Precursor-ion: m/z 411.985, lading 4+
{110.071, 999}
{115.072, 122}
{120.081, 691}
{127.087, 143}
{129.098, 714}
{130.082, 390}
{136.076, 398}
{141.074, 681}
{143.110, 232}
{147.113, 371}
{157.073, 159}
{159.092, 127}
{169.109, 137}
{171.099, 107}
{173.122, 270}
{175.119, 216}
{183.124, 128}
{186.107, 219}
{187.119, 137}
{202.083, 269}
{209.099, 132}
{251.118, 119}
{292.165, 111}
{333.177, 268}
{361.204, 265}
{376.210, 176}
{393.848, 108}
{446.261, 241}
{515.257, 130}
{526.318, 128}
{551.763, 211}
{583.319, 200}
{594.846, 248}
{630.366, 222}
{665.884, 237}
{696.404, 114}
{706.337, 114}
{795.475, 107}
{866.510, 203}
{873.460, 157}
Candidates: {"LSNAAHK[+57.0215]AVLHIGEK": "likely", "LSNAAH[+57.0215]KAVLHIGEK": "unlikely"}
Organism: Homo sapiens
Peaks accounted for under the best match:
| m/z | ion |
|---|---|
| 110.071 | imm H |
| 147.113 | y1 |
| 333.177 | y3 |
| 594.846 | y10^2 |
| 446.261 | y4 |
| 665.884 | y12^2 |
| 630.366 | y11^2 |
| 866.510 | y8 |
| 583.319 | y5 |
| 526.318 | y9^2 |
| 696.404 | y6 |
| 292.165 | y5^2 |
| 795.475 | y7 |

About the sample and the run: The biological material was derived from Homo sapiens. Recorded for this sample: material: amniotic fluid. Digestion: trypsin. Instrument of acquisition: Orbitrap Exploris 480.